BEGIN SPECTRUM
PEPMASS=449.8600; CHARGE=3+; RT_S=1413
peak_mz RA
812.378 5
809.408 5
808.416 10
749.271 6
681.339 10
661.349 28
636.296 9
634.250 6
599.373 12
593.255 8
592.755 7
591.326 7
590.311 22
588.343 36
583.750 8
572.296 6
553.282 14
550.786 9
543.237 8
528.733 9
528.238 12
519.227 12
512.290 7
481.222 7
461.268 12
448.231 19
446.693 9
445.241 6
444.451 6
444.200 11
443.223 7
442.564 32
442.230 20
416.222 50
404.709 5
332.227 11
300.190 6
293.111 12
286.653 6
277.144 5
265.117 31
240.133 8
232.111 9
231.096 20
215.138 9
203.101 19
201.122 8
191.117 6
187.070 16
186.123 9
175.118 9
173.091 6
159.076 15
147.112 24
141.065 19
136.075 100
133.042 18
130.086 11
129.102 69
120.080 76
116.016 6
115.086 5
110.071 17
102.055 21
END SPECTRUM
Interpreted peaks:
- immonium Y, 136.075
- y4, 416.222
- a2, 265.117
- immonium E, 102.055
- immonium H, 110.071
- y5, 553.282
- b2, 293.111
- y9++, 528.238
- y9-H2O++, 519.227
- y6, 681.339
- y1, 175.118
- y10++ M+1, 593.255
- y10-H2O++, 583.750
- y10++, 592.755
- y7, 812.378
- y5++, 277.144
ID: YEENMQHPGSR, probability 99%
Mods: none
Theoretical neutral mass: 1346.5673 Da
Precursor mass error: -6.8 ppm
Explained intensity: 32%
Bond coverage: 7 of 10
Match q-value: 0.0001
Source protein: Mucin-16 (MUC16, Q8WXI7)
Protein positions: 13648-13658
Residues the ladder does not order: E3-N4, P8-S10

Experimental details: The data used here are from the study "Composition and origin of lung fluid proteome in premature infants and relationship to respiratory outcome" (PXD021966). The sample was sourced from Homo sapiens. Experimental condition: material: tracheal aspirate; clinical group: intubated premature infant with lung injury. The digesting enzyme was trypsin. The measurements used Q Exactive as the mass spectrometer and HCD for fragmentation.